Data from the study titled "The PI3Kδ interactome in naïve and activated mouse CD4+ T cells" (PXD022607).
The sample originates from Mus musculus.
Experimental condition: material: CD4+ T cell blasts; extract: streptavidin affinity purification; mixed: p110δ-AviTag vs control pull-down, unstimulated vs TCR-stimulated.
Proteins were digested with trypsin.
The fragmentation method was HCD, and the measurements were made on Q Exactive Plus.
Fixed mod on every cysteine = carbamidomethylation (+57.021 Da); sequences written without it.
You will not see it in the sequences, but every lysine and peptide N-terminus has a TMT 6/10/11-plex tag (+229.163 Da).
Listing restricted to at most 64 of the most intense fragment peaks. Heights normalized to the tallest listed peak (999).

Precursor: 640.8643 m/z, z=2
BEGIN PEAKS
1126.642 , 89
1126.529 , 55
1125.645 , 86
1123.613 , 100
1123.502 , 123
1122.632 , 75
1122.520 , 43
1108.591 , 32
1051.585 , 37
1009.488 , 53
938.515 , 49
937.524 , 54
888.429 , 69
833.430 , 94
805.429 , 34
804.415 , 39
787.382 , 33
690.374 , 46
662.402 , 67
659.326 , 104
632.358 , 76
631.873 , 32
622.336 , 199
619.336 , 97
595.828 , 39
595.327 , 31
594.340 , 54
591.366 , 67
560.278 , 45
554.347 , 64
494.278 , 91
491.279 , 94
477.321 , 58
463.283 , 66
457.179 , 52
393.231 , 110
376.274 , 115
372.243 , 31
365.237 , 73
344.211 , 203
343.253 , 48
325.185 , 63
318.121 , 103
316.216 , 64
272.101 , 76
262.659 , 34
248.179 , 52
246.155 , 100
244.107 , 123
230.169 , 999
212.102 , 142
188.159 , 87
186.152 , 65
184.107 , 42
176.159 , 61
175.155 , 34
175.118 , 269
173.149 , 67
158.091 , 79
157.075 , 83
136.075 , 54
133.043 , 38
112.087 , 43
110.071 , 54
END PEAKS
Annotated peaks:
- 376.274: y1 +K
- 477.321: y2 +T
- 591.366: y3 +N
- 662.402: y4 +A
- 937.524: y6 +FQ
- 344.211: b1 +N
- 491.279: b2 +F
- 619.336: b3 +Q
- 690.374: b4 +A
- 804.415: b5 +N
- 787.382: b5-NH3
- 888.429: b6-NH3
- 316.216: a1
- 463.283: a2
- 632.358: precursor-NH3++
- 230.169: cleaved tag
Rank 1: NFQANTK [90%]
Modifications: only the fixed ones | Molecular formula: C51[13C]8H95N13[15N]2O16 | Calculated mass: 1279.7290 Da | Bond coverage: 6 of 6 | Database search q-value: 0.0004 | Measured neutral mass: 1279.714 Da | Order taken from the database: none